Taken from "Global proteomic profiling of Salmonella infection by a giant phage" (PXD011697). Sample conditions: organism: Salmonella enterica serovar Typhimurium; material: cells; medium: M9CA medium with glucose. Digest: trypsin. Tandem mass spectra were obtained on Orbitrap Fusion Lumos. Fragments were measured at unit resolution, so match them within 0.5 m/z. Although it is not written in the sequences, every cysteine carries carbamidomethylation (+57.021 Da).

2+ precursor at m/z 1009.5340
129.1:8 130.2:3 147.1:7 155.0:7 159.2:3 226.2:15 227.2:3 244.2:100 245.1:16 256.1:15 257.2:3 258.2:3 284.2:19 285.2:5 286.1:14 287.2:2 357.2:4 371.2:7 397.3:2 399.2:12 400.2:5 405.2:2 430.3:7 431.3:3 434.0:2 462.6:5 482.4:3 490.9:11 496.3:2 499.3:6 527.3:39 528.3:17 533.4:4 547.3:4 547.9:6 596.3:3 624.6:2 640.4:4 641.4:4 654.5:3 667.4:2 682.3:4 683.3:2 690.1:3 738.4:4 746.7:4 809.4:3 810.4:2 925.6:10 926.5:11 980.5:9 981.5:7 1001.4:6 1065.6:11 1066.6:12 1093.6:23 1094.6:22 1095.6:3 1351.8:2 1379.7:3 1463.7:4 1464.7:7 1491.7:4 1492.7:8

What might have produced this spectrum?
RAEAAPAAAGGGIPGMLPWPK
Estimated confidence: very strong

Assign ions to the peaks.
147.1 y1; 244.2 y2; 430.3 y3; 527.3 y4; 640.4 y5; 925.6 y8; 1351.8 y14; 357.2 b3; 499.3 b5; 596.3 b6; 667.4 b7; 738.4 b8; 809.4 b9; 980.5 b12; 490.9 b12^2; 1093.6 b13; 1491.7 b17; 226.2 y2-18; 1065.6 a13; 129.1 a1 or y1-18; 159.2 imm W; 431.3 y3 iso1; 528.3 y4 iso1; 981.5 b12 iso1

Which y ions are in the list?
y1, y2, y3, y4, y5, y8 and y14.

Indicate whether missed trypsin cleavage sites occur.
Yes, 1; the enzyme did not cut after R1.

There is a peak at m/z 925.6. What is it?
The ion y8 gives the peak at m/z 925.6; it corresponds to the last 8 residues (PGMLPWPK), charge 1+.